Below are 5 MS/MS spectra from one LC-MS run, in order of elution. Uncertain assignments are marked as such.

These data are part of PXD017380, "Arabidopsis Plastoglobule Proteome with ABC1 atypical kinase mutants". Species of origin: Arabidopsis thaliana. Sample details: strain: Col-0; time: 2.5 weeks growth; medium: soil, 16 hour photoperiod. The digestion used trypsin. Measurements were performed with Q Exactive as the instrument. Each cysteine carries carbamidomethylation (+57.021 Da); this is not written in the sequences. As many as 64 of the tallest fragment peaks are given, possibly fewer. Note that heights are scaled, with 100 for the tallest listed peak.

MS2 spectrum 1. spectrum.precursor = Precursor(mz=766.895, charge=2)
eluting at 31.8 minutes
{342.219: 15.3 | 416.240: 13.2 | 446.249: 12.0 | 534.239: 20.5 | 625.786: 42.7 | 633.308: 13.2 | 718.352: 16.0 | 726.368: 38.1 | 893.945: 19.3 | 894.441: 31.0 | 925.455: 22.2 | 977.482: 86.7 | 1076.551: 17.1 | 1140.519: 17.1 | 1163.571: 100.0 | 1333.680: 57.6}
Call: AQGLSVGSSLVEED(+14.02)K (0.15); or AQGLSVGSSLVE(+14.02)EDK (0.10); or AQGLSVGSSLVEE(+14.02)DK (0.10)
The site of the modification is ambiguous.
Matched peaks (first sequence): 1163.571 = y11; 977.482 = y9; 1333.680 = y13; 534.239 = y4; 1076.551 = y10; 633.308 = y5

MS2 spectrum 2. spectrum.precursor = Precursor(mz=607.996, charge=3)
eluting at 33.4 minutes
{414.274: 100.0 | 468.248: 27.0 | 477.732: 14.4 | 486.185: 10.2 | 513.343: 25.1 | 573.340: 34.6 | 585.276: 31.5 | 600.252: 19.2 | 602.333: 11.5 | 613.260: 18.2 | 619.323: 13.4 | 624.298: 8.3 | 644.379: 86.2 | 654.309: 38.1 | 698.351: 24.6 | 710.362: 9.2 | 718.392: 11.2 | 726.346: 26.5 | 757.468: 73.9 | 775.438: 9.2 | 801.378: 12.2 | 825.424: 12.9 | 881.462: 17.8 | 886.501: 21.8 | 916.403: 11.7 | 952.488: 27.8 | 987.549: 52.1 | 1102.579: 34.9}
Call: KM(+15.99)VDVLVEQNIVPGIK and an aluminium ion in place of three protons (+23.958 Da), position not fixed by the fragments (0.40)
Matched peaks: 414.274 = y4; 726.346 = b6; 513.343 = y5; 698.351 = a6; 613.260 = b5; 477.732 = b8²⁺; 825.424 = b7

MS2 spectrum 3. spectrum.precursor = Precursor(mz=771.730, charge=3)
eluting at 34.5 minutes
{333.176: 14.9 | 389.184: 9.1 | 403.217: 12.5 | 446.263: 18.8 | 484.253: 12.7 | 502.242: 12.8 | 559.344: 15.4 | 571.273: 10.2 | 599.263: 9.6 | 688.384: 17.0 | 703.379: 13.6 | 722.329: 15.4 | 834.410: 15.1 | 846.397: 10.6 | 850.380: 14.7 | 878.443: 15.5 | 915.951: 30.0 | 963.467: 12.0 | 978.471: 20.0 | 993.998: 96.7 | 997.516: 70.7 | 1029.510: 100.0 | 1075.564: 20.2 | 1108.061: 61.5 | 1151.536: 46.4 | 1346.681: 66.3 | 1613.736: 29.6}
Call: VGVAGVM(+15.99)SHIS(+27.99)TGGGASLELLEGK (0.15); or VGVAGVM(+15.99)SHISTGGGAS(+27.99)LELLEGK (0.15); or VGVAGVM(+15.99)SHIST(+27.99)GGGASLELLEGK (0.05)
The site of the modification is ambiguous.
Matched peaks (first sequence): 1029.510 = y21²⁺; 993.998 = y20²⁺; 997.516 = y21-CH4SO²⁺; 1346.681 = y14; 915.951 = y18²⁺; 446.263 = y4; 688.384 = y6; 559.344 = y5; 333.176 = y3; 484.253 = b10²⁺

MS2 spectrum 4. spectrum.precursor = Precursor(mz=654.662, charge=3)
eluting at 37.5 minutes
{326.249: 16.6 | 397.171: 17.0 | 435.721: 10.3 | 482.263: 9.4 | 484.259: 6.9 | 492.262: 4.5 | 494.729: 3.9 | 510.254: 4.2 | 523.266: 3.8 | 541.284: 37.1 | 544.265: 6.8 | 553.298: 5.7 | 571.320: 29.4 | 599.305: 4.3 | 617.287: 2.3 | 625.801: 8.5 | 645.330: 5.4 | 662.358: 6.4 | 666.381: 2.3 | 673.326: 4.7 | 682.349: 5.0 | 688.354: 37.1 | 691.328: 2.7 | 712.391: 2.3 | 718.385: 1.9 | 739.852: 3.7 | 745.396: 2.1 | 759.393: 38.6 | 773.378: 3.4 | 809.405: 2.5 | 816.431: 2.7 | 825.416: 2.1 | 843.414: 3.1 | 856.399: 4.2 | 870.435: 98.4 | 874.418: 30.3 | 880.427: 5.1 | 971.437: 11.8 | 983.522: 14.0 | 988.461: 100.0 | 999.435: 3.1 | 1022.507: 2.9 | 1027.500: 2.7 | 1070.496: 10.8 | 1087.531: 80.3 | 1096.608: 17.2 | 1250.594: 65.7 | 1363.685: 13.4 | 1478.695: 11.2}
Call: LAS(+27.99)LADLYVNDAFGTAHR (0.60); or (+27.99)-LASLADLYVNDAFGTAHR (0.25)
The site of the modification is ambiguous.
Matched peaks (first sequence): 988.461 = y9; 1087.531 = y10; 1250.594 = y11; 759.393 = y7; 541.284 = y5; 688.354 = y6; 874.418 = y8; 1363.685 = y12; 971.437 = y9-NH3; 1070.496 = y10-NH3; 625.801 = y11²⁺; 484.259 = y4; 544.265 = y10²⁺; 880.427 = y16-H2O²⁺; 682.349 = y12²⁺; 599.305 = b6; 856.399 = y8-H2O; 494.729 = y9²⁺; 739.852 = y13²⁺; 617.287 = y11-NH3²⁺; 712.391 = b7

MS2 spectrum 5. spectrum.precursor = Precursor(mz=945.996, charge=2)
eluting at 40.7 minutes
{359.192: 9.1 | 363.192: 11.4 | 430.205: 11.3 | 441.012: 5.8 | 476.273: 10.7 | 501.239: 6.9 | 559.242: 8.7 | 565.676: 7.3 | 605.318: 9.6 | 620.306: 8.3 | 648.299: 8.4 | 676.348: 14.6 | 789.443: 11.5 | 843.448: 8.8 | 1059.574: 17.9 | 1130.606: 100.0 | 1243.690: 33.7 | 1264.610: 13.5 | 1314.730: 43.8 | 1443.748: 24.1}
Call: FAAGTEAIANK(+27.99)LAELSEK (0.90)
Theoretical neutral mass: 1889.9735 Da
Matched peaks: 1130.606 = y10; 1314.730 = y12; 1243.690 = y11; 1443.748 = y13; 1059.574 = y9; 676.348 = y6; 789.443 = y7; 363.192 = y3; 430.205 = b5-H2O; 476.273 = y4; 605.318 = y5; 559.242 = b6-H2O; 648.299 = b7; 620.306 = a7